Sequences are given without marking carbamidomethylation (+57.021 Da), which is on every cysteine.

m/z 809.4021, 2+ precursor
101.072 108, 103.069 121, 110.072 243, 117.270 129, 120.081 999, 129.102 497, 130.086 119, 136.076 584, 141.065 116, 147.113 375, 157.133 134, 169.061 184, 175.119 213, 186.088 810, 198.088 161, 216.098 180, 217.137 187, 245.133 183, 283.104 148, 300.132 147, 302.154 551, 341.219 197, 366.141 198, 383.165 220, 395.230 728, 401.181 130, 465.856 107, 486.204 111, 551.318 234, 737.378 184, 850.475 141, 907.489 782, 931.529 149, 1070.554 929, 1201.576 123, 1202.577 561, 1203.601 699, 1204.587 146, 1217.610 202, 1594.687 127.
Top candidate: ANNTFYGLS(fo)AGVFTK
Chance of being right: 0.90
Other contenders: none
PTMs: formylation on S9
Elemental formula: C74H108N18O23
Monoisotopic mass: 1616.7835 Da
Explained intensity: 64%
Bonds covered: 10 of 14
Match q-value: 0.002
Source protein: Aldehyde dehydrogenase 1A1 (ALDH1A1, P00352)
Position in protein: 421-435
Observed mass: 1616.790 Da
Assigned peaks:
101.072 108 <?>, 103.069 121 <?>, 110.072 243 <?>, 117.270 129 <?>, 120.081 999 <imm. F>, 129.102 497 <y1-18>, 130.086 119 <y1-17>, 136.076 584 <imm. Y>, 141.065 116 <?>, 147.113 375 <y1>, 157.133 134 <?>, 169.061 184 <b2-17>, 175.119 213 <?>, 186.088 810 <b2>, 198.088 161 <internal NT-18>, 216.098 180 <internal NT>, 217.137 187 <?>, 245.133 183 <?>, 283.104 148 <b3-17>, 300.132 147 <b3>, 302.154 551 <?>, 341.219 197 <?>, 366.141 198 <?>, 383.165 220 <b4-18>, 395.230 728 <y3>, 401.181 130 <b4>, 465.856 107 <?>, 486.204 111 <?>, 551.318 234 <y5>, 737.378 184 <y7>, 850.475 141 <y8>, 907.489 782 <y9>, 931.529 149 <?>, 1070.554 929 <y10>, 1201.576 123 <?>, 1202.577 561 <?>, 1203.601 699 <?>, 1204.587 146 <?>, 1217.610 202 <y11>, 1594.687 127 <?>.

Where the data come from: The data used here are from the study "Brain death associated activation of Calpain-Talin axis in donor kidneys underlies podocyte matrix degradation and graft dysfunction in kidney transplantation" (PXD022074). In terms of species, the sample is from Homo sapiens. The sample: run type: fraction series; material: kidney cortex biopsy, pooled; fraction: gel slice 13. The digest was prepared with trypsin. The measurements were made on Q Exactive HF.